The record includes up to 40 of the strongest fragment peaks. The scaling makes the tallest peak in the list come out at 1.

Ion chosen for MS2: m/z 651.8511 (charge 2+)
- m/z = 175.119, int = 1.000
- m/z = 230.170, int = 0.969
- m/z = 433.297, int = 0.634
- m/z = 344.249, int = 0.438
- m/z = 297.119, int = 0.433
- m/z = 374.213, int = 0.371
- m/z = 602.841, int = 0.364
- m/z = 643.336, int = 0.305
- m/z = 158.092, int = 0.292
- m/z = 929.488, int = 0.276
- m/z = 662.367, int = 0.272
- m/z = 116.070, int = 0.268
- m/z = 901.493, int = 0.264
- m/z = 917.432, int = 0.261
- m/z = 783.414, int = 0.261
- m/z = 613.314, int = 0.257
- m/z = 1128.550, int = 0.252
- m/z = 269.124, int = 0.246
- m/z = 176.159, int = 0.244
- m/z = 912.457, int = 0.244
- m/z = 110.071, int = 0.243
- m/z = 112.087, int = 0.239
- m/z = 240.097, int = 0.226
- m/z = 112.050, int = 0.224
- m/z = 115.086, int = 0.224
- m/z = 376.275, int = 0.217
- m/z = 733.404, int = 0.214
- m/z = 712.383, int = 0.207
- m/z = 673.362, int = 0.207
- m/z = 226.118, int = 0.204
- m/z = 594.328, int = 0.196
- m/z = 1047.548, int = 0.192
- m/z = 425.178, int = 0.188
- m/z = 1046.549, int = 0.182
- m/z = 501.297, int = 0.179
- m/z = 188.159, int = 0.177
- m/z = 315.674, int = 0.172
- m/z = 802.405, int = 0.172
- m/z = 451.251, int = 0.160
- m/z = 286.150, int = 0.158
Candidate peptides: {"(+229.16)-RDEVAEAQR": "confident"}
Calculated monoisotopic mass: 1301.6891 Da
Precursor error: -1.1 ppm
Explained intensity: 49%
Backbone bonds with an ion: 5 of 8
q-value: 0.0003
Source protein: E3 ubiquitin-protein ligase RNF10 (RNF10, Q8N5U6)
Organism: Homo sapiens
Neutral mass: 1301.688 Da
Identified fragments:
ion	m/z
y1	175.119
intact tag	230.170
y3	374.213
p-NH3++	643.336
y1-NH3	158.092
b6	929.488
a6	901.493
y8	917.432
b5-NH3	783.414
b3-NH3	613.314
b6-NH3	912.457
R-NH3 immonium	112.087
b4-NH3	712.383
y6	673.362
b2	501.297
y7	802.405
y2-NH3	286.150

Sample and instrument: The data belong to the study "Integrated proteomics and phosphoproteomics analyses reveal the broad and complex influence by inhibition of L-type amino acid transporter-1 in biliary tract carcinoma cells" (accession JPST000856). The sample was obtained from Homo sapiens. Sample conditions: strain: KKU-213; material: biliary tract cancer cells; extract: whole proteome. Protease used: trypsin. Source instrument: Q Exactive.